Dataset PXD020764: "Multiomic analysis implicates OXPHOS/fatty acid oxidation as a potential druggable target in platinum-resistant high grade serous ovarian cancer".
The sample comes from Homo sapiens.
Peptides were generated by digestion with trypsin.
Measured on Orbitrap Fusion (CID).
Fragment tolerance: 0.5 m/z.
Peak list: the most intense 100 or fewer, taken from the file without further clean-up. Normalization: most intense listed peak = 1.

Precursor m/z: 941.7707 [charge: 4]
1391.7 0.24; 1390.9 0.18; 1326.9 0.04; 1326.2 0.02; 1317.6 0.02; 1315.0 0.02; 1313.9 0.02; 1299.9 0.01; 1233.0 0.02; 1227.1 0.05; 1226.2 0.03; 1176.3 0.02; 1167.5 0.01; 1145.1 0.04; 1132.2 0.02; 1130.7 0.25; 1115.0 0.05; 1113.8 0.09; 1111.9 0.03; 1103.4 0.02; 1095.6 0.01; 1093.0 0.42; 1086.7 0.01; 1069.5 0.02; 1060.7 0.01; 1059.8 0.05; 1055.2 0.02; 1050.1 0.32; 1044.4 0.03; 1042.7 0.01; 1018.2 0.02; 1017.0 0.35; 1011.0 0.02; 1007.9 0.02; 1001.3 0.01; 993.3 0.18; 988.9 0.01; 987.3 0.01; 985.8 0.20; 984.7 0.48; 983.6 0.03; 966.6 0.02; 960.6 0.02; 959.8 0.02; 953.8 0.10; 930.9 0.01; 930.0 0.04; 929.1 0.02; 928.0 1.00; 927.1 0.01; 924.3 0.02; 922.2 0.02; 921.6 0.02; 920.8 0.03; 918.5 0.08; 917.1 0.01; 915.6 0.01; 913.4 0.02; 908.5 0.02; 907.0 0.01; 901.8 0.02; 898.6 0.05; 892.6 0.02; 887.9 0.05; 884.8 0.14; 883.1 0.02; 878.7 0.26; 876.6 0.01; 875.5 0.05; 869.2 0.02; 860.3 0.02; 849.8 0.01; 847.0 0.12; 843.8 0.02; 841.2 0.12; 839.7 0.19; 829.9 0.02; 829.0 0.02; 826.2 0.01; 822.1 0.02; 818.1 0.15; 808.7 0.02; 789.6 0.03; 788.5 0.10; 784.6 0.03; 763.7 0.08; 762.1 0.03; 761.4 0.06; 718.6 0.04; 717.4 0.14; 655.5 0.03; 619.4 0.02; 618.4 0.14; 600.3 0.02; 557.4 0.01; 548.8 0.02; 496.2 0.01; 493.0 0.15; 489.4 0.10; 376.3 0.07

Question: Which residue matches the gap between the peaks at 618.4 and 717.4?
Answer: Gap: 99.0 | Match: valine (V) | Residue mass: 99.1

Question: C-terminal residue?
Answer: The residue is lysine (K).

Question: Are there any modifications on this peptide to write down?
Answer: Yes. Modification entry: a TMT 6/10/11-plex tag on the N-terminus, acetylation on K19 and a TMT 6/10/11-plex tag on K30.

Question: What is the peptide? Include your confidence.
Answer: (tmt)-SVVLMSHLGRPDGVPMPDK(ac)YSLEPVAVELK(tmt) (99%)

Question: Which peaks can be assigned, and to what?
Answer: y1 at 376.3, y2 at 489.4, y7++ at 493.0, y3 at 618.4, y3 isotope at 619.4, b10++ at 655.5, y4 at 717.4, b12++ at 761.4, b19+++ at 763.7, y5 at 788.5, y5 isotope at 789.6, b20+++ at 818.1, b14++ at 839.7, b21+++ at 847.0, y23+++ at 928.0, y14++ at 930.0, b16++ at 953.8, y7-H2O at 966.6, b7 at 983.6, y7 at 984.7, y7 isotope at 985.8, b17-H2O++ or b25+++ at 993.3, b26+++ at 1017.0, y16++ at 1044.4, b18++ at 1059.8, y8 or y18-NH3++ at 1113.8, b20++ at 1226.2, b23++ at 1390.9, y23++ at 1391.7

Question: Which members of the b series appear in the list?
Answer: b7, b10, b12, b14, b16, b18, b19, b20, b21, b23 and b26.

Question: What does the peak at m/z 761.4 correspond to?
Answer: The signal at m/z 761.4 is annotated b12++: the first 12 residues (SVVLMSHLGRPD), charge 2+.

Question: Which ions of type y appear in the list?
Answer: y1, y2, y3, y4, y5, y7, y14, y16 and y23.

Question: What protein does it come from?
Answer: Phosphoglycerate kinase 1 (PGK1, P00558), residues 57 to 86.